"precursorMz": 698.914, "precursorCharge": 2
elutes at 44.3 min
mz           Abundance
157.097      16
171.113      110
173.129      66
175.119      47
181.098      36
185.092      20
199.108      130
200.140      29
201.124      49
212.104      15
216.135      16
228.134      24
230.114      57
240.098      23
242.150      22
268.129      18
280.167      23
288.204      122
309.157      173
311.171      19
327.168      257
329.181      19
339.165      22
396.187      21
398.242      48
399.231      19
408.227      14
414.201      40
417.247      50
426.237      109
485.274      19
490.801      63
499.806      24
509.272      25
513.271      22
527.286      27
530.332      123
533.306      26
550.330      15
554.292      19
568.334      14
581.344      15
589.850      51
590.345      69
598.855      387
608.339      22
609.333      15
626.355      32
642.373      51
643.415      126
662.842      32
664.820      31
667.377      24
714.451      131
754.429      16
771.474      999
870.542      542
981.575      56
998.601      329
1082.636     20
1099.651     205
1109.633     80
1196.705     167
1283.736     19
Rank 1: LSPTQVGAILELR
Assignment confidence: almost certain
Chemical formula: C62H109N17O19; Matched intensity: 93%; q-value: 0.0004; Observed mass: 1395.813 Da; Order not shown by the fragments: none
Ions assigned:
ion	m/z
VG internal	157.097
PT-CO internal	171.113
a2	173.129
y1	175.119
PT-H2O internal	181.098
SP internal	185.092
PT internal	199.108
QV-CO internal	200.140
b2	201.124
TQ-H2O internal	212.104
QV internal	228.134
TQ internal	230.114
GAI internal	242.150
b3-H2O	280.167
y2	288.204
PTQ-H2O internal	309.157
TQV-H2O internal	311.171
PTQ internal	327.168
TQV internal	329.181
SPTQ internal	414.201
y3	417.247
PTQV internal	426.237
y9-H2O^2	490.801
y9^2	499.806
b5-H2O	509.272
b5	527.286
y4	530.332
y10^2	550.330
PTQVGA internal	554.292
y11-H2O^2	589.850
y11-NH3^2	590.345
y11^2	598.855
b6-H2O	608.339
b6-NH3	609.333
b6	626.355
y12^2	642.373
y5	643.415
y6	714.451
y7	771.474
y8	870.542
y9-NH3	981.575
y9	998.601
y10	1099.651
b11	1109.633
y11	1196.705
y12	1283.736

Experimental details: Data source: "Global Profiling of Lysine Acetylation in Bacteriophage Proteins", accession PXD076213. Protease used: trypsin. Acquired on Q Exactive HF with HCD.